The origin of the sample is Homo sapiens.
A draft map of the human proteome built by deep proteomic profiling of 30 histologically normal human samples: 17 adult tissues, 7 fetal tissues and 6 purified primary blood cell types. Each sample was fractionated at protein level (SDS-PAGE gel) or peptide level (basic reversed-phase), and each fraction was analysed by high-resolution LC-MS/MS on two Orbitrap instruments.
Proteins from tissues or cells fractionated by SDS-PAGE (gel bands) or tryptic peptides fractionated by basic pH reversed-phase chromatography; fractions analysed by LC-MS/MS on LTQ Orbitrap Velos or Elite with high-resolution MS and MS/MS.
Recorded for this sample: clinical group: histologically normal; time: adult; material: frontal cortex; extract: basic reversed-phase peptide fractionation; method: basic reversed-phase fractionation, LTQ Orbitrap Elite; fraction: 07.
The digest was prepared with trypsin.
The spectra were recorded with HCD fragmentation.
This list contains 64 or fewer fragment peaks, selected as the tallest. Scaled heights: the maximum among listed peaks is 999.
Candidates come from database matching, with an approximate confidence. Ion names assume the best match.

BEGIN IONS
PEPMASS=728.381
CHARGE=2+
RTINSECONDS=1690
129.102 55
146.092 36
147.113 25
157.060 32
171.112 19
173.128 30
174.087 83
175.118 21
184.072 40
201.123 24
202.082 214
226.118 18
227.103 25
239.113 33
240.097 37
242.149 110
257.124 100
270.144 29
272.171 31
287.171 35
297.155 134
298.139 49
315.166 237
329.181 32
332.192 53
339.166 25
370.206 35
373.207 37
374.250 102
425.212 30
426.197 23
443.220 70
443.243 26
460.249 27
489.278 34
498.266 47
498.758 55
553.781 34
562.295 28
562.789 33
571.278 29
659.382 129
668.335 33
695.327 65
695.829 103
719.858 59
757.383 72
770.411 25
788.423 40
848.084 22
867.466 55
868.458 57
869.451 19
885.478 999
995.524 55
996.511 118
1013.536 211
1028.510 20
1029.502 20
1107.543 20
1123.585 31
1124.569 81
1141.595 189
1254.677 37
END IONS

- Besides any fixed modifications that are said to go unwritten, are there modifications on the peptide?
  None.

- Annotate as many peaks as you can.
  147.113 (y1 +K); 374.250 (y3 +RA); 489.278 (y4 +D); 659.382 (y6 +GI); 788.423 (y7 +E); 885.478 (y8 +P); 443.243 (y8^2); 1013.536 (y9 +Q); 1141.595 (y10 +Q); 1254.677 (y11 +L); 202.082 (b2 +NS); 315.166 (b3 +L); 443.220 (b4 +Q); 571.278 (b5 +Q); 668.335 (b6 +P); 129.102 (y1-18); 201.123 (y2-17); 770.411 (y7-18); 867.466 (y8-18); 868.458 (y8-17); 995.524 (y9-18); 996.511 (y9-17); 498.266 (y9-18^2); 498.758 (y9-17^2); 1123.585 (y10-18); 1124.569 (y10-17); 562.295 (y10-18^2); 562.789 (y10-17^2); 184.072 (b2-18); 297.155 (b3-18); 298.139 (b3-17); 425.212 (b4-18); 426.197 (b4-17); 174.087 (a2); 287.171 (a3); 171.112 (int GI); 226.118 (int QP); 227.103 (int PE); 242.149 (int LQ); 257.124 (int QQ); 329.181 (int SLQ); 370.206 (int LQQ)

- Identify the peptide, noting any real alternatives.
  NSLQQPEGIDRAK
Est. probability: 0.99

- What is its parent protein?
  Dual specificity calcium/calmodulin-dependent 3',5'-cyclic nucleotide phosphodiesterase 1A (PDE1A, P54750), residues 344 to 356.

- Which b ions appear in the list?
  b2, b3, b4, b5 and b6.

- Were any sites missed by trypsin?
  missed=1; after R11.

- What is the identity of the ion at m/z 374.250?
  Peak m/z 374.250 -> y3: the last 3 residues (RAK), charge 1+.